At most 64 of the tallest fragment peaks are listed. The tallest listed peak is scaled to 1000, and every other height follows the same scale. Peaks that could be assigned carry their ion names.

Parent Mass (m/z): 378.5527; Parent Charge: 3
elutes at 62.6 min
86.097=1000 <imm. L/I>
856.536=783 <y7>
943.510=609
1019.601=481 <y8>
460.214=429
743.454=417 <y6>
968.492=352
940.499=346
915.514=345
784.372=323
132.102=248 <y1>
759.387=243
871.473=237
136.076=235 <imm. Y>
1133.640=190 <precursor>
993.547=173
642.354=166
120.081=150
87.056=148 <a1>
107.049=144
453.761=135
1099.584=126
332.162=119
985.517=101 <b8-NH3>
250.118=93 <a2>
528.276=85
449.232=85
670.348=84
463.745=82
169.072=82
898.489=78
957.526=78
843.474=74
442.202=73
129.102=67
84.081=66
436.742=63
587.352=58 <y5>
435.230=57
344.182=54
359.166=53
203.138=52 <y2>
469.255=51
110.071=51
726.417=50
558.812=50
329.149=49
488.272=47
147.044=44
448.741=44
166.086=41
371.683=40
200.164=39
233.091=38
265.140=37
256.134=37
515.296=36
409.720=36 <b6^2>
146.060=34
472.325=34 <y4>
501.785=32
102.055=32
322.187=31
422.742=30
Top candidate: NYIRDRLAL [99%]
Modifications: none; Elemental formula: C50H84N16O14; Precursor mass error: +0.9 ppm; Intensity explained: 40%; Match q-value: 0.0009; From protein: Ninein (NIN, Q8N4C6); Residues: 467-475; Measured neutral mass: 1132.636 Da

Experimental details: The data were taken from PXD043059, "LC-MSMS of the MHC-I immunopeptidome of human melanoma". The sample under study is from Homo sapiens. Sample details: extract: MHC class I immunoprecipitated peptides. Digestion protocol: none (no protease). Tandem mass spectra were obtained on orbitrap.